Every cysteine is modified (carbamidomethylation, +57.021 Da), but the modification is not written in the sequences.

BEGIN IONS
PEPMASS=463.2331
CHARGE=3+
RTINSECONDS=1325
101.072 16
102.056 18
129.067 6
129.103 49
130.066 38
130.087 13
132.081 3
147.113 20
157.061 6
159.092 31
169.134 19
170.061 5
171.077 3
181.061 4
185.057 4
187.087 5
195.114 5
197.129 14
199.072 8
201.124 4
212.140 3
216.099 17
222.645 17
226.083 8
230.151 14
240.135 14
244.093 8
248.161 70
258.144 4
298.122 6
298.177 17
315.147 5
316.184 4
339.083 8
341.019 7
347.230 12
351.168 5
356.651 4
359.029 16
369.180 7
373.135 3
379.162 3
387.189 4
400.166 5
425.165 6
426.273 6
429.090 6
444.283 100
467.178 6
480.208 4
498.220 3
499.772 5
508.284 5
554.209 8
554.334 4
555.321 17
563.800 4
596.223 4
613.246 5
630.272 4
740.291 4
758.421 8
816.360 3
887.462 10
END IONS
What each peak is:
101.07 immonium Q
102.06 immonium E
129.10 y1-H2O
130.09 y1-NH3
147.11 y1
159.09 immonium W
169.13 internal PV-CO
197.13 internal PV
201.12 internal VT
216.10 a2
222.65 y4++
226.08 b2-H2O
230.15 y2-H2O
240.14 internal EK-H2O
244.09 b2
248.16 y2
258.14 internal EK
298.18 internal PVT
315.15 internal WQ
347.23 y3
369.18 internal EEK-H2O
373.14 b3
387.19 internal EEK
400.17 b6-NH3++
426.27 y4-H2O
444.28 y4
499.77 y8-NH3++
508.28 y8++
554.33 y5-H2O
555.32 y5-NH3
563.80 y9-H2O++
613.25 b5-NH3
630.27 b5
758.42 y6
816.36 b6
887.46 y7
Likeliest peptide: NEEKEWQPVTK
Confidence: almost certain, 99%
Modified residues: none; Elemental formula: C61H94N16O21; Error: -0.3 ppm; Explained intensity: 75%; Source protein: Small ribosomal subunit protein uS5 (FUG_LOCUS289739, A0A2H3FY04); Organism: Gibberella zeae; Residues the ladder does not order: N1-E2

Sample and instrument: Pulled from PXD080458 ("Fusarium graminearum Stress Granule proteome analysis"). Biological source: Fusarium graminearum. The sample: extract: stress granule-enriched fraction. Digestion enzyme: trypsin. The mass spectrometer was Q Exactive.